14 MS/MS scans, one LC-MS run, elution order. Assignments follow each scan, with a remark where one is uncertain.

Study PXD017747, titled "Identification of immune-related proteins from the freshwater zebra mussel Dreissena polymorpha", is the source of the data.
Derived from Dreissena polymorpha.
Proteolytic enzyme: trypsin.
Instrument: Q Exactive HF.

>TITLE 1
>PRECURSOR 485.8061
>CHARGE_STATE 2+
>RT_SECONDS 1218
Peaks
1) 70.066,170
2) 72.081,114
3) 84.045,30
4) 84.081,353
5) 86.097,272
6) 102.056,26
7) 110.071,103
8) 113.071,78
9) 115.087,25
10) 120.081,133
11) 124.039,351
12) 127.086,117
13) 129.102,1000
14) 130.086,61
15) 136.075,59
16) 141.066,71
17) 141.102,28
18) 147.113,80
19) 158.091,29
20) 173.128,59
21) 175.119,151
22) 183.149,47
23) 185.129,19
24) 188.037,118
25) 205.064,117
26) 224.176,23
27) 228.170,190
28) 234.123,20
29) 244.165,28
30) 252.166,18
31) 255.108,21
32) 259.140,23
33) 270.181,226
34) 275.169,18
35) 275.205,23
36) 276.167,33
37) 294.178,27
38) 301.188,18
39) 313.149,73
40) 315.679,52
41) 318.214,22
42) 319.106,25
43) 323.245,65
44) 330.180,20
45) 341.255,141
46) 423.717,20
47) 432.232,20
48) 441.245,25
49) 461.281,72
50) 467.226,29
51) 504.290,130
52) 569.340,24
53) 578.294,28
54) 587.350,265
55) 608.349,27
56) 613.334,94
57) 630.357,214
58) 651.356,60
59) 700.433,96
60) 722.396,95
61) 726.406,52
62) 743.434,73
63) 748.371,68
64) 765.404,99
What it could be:
* VKLPSGAK(+43.01)K (fairly high)
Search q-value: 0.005
Peak labels:
Imm-P 70.066
Imm-V 72.081
Imm-K-17 84.081
Imm-L/I 86.097
y1-18 129.102
y1-17 130.086
y1 147.113
b2 228.170
y2-17 301.188
int. PSGA 313.149
y6^2+ 315.679
y2 318.214
b3-18 323.245
b3 341.255
y6-17 613.334
y6 630.357
y7-17 726.406
y7 743.434

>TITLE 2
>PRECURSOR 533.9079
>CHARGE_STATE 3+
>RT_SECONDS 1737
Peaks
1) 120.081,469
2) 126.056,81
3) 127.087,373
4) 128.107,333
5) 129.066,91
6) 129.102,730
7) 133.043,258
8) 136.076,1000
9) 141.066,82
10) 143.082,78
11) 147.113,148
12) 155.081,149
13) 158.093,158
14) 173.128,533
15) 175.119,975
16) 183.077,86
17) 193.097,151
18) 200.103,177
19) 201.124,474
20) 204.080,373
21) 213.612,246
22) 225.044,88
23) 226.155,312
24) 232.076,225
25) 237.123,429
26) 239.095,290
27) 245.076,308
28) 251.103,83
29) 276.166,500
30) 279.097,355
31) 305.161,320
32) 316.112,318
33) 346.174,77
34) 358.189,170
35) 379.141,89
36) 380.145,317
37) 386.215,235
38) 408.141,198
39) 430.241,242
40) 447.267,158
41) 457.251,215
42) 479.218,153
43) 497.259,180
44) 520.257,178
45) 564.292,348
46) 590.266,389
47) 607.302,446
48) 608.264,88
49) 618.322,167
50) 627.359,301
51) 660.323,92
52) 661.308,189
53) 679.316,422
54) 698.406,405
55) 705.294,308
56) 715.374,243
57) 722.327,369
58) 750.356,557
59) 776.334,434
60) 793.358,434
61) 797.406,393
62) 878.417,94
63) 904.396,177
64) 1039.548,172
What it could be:
* VTYDEAQADC(+57.02)K(+43.01)TR (fairly high)
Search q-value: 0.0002
Peak labels:
Imm-C(cam) 133.043
Imm-Y 136.076
y1-17 158.093
a2 173.128
y1 175.119
b2 201.124
y2 276.166
int. DEA 316.112
b3-18 346.174
int. TYD 380.145
int. YDE 408.141
y3-17 430.241
y3 447.267
b4 479.218
y4-17 590.266
y4 607.302
b5 608.264
y5-17 705.294
y5 722.327
y6-17 776.334
y6 793.358
y7-17 904.396

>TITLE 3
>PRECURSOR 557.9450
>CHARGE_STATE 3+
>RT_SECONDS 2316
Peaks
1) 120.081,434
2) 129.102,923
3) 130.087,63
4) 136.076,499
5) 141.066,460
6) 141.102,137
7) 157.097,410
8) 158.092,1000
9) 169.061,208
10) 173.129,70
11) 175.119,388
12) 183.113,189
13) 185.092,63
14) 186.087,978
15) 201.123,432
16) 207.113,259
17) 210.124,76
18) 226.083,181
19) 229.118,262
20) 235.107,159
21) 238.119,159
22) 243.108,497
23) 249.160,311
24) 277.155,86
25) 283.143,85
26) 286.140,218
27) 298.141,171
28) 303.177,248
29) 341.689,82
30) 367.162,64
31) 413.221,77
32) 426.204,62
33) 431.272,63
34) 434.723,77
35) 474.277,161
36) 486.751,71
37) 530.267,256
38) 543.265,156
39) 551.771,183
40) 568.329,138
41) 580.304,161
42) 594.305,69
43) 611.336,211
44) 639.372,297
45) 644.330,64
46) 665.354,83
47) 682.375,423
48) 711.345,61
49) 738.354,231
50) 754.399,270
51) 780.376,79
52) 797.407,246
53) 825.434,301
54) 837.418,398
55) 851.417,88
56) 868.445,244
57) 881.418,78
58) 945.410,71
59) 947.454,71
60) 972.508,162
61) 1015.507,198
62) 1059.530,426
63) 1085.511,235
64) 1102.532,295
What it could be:
* NAGVEVSFADAHK(+43.01)QR (fairly high)
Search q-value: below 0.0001
Peak labels:
Imm-F 120.081
int. GV-28 129.102
int. GV 157.097
a2 158.092
b2-17 169.061
y1 175.119
b2 186.087
int. VE-28 201.123
int. SF-28 207.113
b3-17 226.083
int. VE 229.118
int. SF 235.107
b3 243.108
int. GVE 286.140
y2 303.177
y5^2+ 341.689
y7-17^2+ 426.204
y7^2+ 434.723
y3 474.277
y9-17^2+ 543.265
y9^2+ 551.771
y4-17 594.305
y4 611.336
y5-17 665.354
y5 682.375
y6-17 780.376
y6 797.407
y7-17 851.417
y7 868.445
y8 1015.507
y9-17 1085.511
y9 1102.532

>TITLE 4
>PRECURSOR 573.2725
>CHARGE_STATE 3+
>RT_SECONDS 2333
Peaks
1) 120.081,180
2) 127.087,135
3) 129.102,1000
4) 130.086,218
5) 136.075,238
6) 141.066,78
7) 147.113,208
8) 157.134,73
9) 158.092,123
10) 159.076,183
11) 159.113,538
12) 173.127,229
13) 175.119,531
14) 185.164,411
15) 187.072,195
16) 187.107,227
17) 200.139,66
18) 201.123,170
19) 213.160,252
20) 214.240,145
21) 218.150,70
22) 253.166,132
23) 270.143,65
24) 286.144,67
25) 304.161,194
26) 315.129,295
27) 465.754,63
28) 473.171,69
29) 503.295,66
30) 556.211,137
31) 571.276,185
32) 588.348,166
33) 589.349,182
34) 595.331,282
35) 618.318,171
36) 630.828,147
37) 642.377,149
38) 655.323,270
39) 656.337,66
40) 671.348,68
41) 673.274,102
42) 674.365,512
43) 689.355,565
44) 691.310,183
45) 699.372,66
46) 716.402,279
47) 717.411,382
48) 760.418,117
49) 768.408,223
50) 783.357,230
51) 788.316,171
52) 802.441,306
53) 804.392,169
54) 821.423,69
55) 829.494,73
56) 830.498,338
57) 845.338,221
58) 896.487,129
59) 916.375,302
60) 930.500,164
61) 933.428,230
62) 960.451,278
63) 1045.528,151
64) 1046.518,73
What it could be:
* M(+15.99)ED(-18.01)VTVDGALADREAK (very low)
* M(+15.99)E(-18.01)DVTVDGALADREAK (very low)
* M(+15.99)EDVT(-18.01)VDGALADREAK (very low)
The peaks do not settle the modification site.
Peak labels (first sequence):
y1-18 129.102
y1-17 130.086
y1 147.113
y2-18 200.139
y2-17 201.123
y2 218.150
y9^2+ 465.754
b4 473.171
y4 503.295
b5-18 556.211
y5 618.318
y6-18 671.348
y6 689.355
b7 788.316
y7 802.441
b8 845.338
b9 916.375
y9 930.500
y10 1045.528

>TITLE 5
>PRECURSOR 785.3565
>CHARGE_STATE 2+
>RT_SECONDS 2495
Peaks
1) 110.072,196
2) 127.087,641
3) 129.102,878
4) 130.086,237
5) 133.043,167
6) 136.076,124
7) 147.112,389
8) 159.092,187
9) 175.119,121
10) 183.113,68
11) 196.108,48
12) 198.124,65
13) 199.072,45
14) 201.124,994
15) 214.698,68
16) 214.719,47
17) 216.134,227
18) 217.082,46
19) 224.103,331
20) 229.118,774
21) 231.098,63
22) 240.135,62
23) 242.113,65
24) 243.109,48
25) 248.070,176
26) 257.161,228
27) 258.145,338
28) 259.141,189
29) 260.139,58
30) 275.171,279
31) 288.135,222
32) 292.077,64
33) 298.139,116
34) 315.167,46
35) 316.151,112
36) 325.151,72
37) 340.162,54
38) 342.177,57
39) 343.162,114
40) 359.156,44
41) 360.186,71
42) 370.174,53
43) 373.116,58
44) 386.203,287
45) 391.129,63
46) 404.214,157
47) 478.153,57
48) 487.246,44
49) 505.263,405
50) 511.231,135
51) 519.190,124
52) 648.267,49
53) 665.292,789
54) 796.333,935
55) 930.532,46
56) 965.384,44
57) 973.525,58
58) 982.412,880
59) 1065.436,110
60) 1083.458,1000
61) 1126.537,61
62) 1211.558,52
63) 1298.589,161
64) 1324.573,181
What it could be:
* VESK(+43.01)TWMC(+57.02)TEQK (fairly high)
Peak labels:
y1-18 129.102
y1-17 130.086
Imm-C(cam) 133.043
y1 147.112
Imm-W 159.092
int. ES-18 199.072
a2 201.124
int. ES 217.082
b2 229.118
int. TE 231.098
y2-18 257.161
y2-17 258.145
int. SK(+43.01) 259.141
int. TW-28 260.139
y2 275.171
int. TW 288.135
int. MC(+57.02) 292.077
b3-18 298.139
b3 316.151
int. SK(+43.01)T-18 342.177
int. TEQ 359.156
int. SK(+43.01)T 360.186
int. C(+57.02)TE-18 373.116
y3-18 386.203
int. C(+57.02)TE 391.129
y3 404.214
b4 487.246
y4 505.263
int. C(+57.02)TEQ 519.190
b10^2+ 648.267
y5 665.292
y6 796.333
y7-17 965.384
y7 982.412
y8 1083.458
y10-17 1324.573

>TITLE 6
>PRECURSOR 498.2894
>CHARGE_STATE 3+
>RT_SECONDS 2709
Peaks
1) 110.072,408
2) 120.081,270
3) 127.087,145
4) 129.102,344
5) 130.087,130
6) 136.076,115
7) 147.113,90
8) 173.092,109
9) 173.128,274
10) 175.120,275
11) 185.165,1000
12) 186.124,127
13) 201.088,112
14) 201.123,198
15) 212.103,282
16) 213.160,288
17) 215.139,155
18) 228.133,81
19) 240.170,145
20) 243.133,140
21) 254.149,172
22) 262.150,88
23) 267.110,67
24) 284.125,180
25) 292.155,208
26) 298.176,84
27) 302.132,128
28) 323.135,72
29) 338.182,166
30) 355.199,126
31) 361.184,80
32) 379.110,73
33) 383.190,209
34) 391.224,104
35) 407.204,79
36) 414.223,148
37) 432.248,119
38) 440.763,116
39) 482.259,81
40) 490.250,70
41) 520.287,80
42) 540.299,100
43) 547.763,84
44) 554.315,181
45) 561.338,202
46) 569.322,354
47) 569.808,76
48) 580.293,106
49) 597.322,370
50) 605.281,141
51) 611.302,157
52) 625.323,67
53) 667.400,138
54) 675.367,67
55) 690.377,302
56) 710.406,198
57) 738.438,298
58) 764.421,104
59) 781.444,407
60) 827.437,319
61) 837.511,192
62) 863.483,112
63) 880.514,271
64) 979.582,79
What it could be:
* VLEATVVAIGHGK(+43.01)R (fairly high)
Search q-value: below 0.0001
Peak labels:
Imm-H 110.072
y1 175.120
a2 185.165
b2 213.160
y7^2+ 391.224
y8-17^2+ 432.248
y8^2+ 440.763
y4 540.299
y5-17 580.293
y5 597.322
y6 710.406
y7-17 764.421
y7 781.444
y8-17 863.483
y8 880.514
y9 979.582

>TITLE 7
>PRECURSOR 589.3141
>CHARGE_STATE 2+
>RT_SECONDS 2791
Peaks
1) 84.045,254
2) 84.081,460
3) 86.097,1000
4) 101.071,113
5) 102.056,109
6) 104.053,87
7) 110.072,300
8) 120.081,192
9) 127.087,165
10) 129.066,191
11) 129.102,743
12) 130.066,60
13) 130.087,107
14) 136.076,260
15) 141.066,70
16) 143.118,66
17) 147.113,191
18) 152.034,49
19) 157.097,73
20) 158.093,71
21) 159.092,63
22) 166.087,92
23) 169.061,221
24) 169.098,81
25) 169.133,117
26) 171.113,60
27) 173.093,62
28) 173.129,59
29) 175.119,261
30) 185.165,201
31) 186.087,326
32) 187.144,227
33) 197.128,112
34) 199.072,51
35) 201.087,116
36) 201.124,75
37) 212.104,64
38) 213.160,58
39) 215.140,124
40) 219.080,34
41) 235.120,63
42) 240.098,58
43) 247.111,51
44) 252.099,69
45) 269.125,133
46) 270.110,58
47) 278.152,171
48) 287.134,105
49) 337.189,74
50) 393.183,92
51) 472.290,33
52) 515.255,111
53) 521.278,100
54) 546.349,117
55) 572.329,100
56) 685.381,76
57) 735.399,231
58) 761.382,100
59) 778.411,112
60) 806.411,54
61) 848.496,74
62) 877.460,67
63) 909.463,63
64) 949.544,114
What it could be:
* GQTITLK(+43.01)DMK (medium)
Peak labels:
Imm-Q-17 84.045
Imm-K-17 84.081
Imm-L/I 86.097
Imm-Q 101.071
Imm-M 104.053
y1-18 129.102
y1-17 130.087
y1 147.113
a2 158.093
b2-17 169.061
b2 186.087
b3-18 269.125
b3-17 270.110
y2 278.152
b3 287.134
y3 393.183
y6-17 761.382
y6 778.411

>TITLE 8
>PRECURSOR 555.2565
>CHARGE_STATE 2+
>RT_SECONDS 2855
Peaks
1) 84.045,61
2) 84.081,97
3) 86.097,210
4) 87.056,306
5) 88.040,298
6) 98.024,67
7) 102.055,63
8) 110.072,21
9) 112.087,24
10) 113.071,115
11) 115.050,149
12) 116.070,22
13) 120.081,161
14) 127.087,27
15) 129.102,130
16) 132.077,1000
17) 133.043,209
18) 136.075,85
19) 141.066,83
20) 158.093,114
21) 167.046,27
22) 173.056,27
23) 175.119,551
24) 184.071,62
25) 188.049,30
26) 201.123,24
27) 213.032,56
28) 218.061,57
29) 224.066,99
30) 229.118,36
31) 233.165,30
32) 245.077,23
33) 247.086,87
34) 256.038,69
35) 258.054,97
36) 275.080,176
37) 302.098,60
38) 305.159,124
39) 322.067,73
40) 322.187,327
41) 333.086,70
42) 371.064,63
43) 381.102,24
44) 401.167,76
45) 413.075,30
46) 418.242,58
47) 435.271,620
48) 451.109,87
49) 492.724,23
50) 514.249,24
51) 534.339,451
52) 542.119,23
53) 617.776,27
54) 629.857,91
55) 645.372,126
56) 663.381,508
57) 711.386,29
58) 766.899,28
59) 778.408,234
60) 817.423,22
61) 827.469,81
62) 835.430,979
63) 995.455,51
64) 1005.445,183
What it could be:
* NC(+57.02)GDEVLFR (high)
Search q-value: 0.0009
Specificity: one end was not made by the enzyme
Peak labels:
Imm-E-18 84.045
Imm-L/I 86.097
a1 87.056
Imm-D 88.040
Imm-E 102.055
Imm-R-17 112.087
Imm-F 120.081
Imm-C(cam) 133.043
y1-17 158.093
int. GD 173.056
y1 175.119
int. EV-28 201.123
int. C(+57.02)G 218.061
int. EV 229.118
int. DE 245.077
a2 247.086
b2-17 258.054
b2 275.080
int. GDE 302.098
y2-17 305.159
y2 322.187
int. C(+57.02)GD 333.086
int. GDEV 401.167
y3-17 418.242
y3 435.271
y4 534.339
y5-18 645.372
y5 663.381
y6 778.408
y7-18 817.423
y7 835.430
y8 995.455

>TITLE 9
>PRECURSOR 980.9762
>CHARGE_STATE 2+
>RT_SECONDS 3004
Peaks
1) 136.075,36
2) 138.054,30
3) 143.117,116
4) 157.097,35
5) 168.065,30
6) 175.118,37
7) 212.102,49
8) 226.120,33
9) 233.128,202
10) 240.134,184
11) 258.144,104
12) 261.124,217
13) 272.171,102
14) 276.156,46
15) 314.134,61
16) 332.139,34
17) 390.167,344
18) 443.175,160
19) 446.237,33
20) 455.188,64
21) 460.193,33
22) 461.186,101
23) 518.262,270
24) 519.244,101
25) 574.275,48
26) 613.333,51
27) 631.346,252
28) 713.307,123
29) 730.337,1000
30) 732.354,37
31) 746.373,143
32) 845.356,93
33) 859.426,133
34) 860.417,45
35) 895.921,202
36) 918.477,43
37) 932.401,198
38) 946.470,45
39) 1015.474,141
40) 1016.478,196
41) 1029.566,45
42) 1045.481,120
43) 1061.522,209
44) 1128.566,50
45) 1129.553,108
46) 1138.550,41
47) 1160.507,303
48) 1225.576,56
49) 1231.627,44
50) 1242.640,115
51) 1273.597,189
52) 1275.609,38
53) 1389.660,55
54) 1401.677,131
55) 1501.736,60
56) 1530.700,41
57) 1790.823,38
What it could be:
* GIP(+15.99)FEKIDISDPNNEEK (medium)
Peak labels:
a2 143.117
int. PN 212.102
int. P(+15.99)F-28 233.128
y2-18 258.144
int. P(+15.99)F 261.124
y2 276.156
int. P(+15.99)FE 390.167
int. PNNE 455.188
int. P(+15.99)FEK 518.262
y4 519.244
int. P(+15.99)FEKI 631.346
y6-17 713.307
y6 730.337
int. P(+15.99)FEKID 746.373
y7 845.356
y15^2+ 895.921
y8 932.401
b9 1029.566
y9 1045.481
y10 1160.507
b11 1231.627
y11 1273.597
y12 1401.677
y13 1530.700
y15 1790.823

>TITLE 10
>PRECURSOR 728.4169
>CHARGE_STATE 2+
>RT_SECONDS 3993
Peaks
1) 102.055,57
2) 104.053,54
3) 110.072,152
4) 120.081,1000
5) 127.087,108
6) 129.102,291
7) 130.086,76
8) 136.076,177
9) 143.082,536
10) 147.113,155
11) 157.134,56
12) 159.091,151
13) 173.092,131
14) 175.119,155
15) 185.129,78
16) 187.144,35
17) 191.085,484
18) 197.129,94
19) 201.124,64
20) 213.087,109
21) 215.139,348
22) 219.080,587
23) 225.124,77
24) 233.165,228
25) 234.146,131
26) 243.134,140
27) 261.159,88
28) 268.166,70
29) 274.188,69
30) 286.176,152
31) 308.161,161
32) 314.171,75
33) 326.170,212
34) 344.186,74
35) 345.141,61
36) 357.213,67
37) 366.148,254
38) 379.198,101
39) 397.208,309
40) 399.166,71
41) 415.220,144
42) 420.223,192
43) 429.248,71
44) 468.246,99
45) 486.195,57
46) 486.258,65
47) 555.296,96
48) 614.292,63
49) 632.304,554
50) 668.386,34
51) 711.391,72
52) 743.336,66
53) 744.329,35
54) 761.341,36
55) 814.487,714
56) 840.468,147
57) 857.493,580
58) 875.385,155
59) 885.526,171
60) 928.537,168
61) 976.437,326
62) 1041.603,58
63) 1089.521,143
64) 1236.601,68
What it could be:
* EITALAPPTMK(+43.01)IK (fairly high)
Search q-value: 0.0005
Peak labels:
a1 102.055
Imm-M 104.053
y1-18 129.102
y1-17 130.086
y1 147.113
a2 215.139
b2-18 225.124
b2 243.134
int. ITA-18 268.166
int. ITA 286.176
b3-18 326.170
b3 344.186
int. TALA 357.213
b4-18 397.208
b4 415.220
y7^2+ 429.248
int. PPTMK(+43.01)I 711.391
y7-17 840.468
y7 857.493
y8 928.537
y9 1041.603

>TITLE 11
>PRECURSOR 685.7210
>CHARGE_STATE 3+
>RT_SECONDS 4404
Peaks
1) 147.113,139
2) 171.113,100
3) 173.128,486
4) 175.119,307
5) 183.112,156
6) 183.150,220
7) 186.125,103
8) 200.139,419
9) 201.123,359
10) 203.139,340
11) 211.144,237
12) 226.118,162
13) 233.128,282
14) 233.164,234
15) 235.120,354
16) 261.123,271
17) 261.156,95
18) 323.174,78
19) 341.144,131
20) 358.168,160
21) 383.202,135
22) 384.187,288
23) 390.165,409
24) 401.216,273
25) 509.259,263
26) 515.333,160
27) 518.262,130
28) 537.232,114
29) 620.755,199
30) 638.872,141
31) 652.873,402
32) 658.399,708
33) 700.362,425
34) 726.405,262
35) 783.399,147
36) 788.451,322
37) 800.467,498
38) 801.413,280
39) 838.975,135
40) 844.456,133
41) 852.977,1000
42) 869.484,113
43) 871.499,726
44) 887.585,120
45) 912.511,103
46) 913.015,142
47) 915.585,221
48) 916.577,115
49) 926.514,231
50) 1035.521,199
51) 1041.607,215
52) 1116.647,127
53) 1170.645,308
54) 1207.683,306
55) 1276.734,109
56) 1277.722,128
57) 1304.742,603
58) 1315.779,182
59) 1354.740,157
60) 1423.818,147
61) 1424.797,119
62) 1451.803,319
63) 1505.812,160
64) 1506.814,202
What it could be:
* AKSNPPQILRPIPYEFIA at M+1 (fairly high)
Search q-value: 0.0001
Peak labels:
b2-17 183.112
b2 200.139
y2 203.139
int. PPQ 323.174
b4-18 383.202
b4-17 384.187
int. PYE 390.165
b4 401.216
int. PYEF 537.232
b12^2+ 658.399
b14^2+ 788.451
b15-17^2+ 844.456
b15^2+ 852.977
b16^2+ 926.514
b12 1315.779

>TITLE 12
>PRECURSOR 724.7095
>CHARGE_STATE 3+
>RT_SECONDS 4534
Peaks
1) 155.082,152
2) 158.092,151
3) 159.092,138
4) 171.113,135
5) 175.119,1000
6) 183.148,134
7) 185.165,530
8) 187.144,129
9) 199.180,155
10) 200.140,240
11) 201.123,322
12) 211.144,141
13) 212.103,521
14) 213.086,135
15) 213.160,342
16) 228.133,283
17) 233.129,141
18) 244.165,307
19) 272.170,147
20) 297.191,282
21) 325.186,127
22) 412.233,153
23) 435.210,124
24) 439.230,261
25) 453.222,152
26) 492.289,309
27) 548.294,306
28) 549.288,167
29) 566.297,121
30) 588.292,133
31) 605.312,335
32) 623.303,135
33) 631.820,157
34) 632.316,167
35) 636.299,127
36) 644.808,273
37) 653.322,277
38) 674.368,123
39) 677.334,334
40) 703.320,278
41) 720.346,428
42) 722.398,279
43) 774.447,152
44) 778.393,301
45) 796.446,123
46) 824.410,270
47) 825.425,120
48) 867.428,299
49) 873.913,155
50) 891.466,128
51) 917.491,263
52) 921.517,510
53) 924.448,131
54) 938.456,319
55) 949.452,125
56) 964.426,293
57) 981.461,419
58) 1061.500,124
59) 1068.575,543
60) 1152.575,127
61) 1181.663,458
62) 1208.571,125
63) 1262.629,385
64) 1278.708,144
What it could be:
* VILDQGGLAPGGLNFDC(+57.02)K(+43.01)VR (low)
Peak labels:
y1-17 158.092
y1 175.119
a2 185.165
int. PGG 212.103
b2 213.160
int. GGL 228.133
int. PGGL 325.186
int. PGGLN 439.230
y4-17 588.292
y4 605.312
y11-17^2+ 644.808
y11^2+ 653.322
y5-17 703.320
y5 720.346
b8 796.446
y6 867.428
y7-17 964.426
y7 981.461
y10 1208.571

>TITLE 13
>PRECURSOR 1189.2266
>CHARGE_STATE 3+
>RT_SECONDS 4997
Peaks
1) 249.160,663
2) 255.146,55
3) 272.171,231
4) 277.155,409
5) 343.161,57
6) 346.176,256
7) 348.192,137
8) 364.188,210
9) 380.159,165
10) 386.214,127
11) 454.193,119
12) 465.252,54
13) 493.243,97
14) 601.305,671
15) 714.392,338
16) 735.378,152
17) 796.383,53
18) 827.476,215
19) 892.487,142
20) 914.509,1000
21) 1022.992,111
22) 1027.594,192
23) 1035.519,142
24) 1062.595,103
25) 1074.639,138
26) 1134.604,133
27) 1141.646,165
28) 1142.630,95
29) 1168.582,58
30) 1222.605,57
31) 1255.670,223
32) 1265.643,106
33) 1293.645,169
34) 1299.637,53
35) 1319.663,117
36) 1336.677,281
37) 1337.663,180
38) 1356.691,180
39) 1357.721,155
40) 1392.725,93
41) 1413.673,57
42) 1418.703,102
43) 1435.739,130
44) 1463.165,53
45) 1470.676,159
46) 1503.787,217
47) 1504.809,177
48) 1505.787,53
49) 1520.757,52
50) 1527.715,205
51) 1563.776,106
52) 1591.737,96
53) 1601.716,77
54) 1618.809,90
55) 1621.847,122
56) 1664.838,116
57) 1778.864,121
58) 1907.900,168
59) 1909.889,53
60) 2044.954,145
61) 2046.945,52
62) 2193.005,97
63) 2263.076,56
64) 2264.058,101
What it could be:
* LYSFLDDNSFVAFHEC(+57.02)DFTNNISLISQNPR at M+2 (high)
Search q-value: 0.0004
Peak labels:
a2 249.160
y2-17 255.146
y2 272.171
b2 277.155
b3-18 346.176
int. SFL 348.192
b3 364.188
y3 386.214
int. FVAF 465.252
b4-18 493.243
y5 601.305
y6 714.392
y7 827.476
y8 914.509
y17^2+ 1022.992
y9 1027.594
y10 1141.646
y11 1255.670
y25^2+ 1470.676
y13 1503.787
y27-18^2+ 1591.737
y14 1618.809
y15 1778.864
y16 1907.900
y17 2044.954
y19 2263.076

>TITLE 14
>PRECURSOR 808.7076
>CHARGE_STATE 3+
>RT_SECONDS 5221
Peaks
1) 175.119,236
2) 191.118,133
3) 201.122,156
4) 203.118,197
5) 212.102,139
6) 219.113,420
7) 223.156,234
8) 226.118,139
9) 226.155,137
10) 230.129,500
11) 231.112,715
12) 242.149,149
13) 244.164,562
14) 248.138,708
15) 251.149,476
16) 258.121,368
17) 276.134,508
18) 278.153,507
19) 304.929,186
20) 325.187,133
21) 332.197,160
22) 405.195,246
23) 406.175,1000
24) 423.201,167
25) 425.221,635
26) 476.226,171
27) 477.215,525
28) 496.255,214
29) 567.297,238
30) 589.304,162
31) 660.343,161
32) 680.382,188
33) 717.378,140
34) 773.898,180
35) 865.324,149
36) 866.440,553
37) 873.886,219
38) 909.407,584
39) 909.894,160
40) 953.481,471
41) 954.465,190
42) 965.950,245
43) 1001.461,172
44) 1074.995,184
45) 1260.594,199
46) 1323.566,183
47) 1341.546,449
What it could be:
* QFFALAGNADEGDLSGELAAFMK plus a sodium ion in place of a proton (+21.982 Da), site not determined (fairly high)
Peak labels:
int. FA-28 191.118
int. LS 201.122
int. FA 219.113
int. LAG 242.149
a2 248.138
b2-18 258.121
b2 276.134
y2 278.153
int. FAL 332.197
b3-18 405.195
b3-17 406.175
b3 423.201
y3 425.221
b4-18 476.226
b4-17 477.215
y4 496.255
y5 567.297
b5-18 589.304
b6-18 660.343
y6 680.382
b7-18 717.378
y8 866.440
y17^2+ 873.886
y18^2+ 909.407
y9 953.481
y19^2+ 965.950
y20^2+ 1001.461
y21^2+ 1074.995
y12 1260.594
b13-17 1341.546